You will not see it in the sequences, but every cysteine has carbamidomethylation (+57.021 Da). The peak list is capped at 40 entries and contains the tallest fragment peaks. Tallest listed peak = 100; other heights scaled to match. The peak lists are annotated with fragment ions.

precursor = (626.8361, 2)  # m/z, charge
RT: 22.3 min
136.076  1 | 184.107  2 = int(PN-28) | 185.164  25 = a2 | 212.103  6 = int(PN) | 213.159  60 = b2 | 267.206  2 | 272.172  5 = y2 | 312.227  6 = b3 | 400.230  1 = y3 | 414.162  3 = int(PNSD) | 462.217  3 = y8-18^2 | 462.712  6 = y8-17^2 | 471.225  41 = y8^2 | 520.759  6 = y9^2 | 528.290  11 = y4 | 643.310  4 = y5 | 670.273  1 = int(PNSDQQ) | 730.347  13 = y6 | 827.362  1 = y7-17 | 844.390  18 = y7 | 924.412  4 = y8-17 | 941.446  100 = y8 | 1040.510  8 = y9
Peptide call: VLVPNSDQQPR (0.99)
Modified residues: none | Molecular formula: C53H89N17O18 | Calculated mass: 1251.6571 Da | Error: +0.4 ppm | Bonds covered: 8 of 10 | Neutral mass: 1251.658 Da | Order taken from the database: V1-L2, P10-R11

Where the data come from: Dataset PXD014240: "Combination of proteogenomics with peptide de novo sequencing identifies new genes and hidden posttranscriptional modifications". The material is from Sordaria macrospora. Experimental condition: strain: R19027 (wild type); genotype: wild type; genome: PRJNA391581; material: mycelium; time: 7 days; medium: BMM liquid medium; method: trypsin digestion, pH 8. Proteolytic enzyme: trypsin.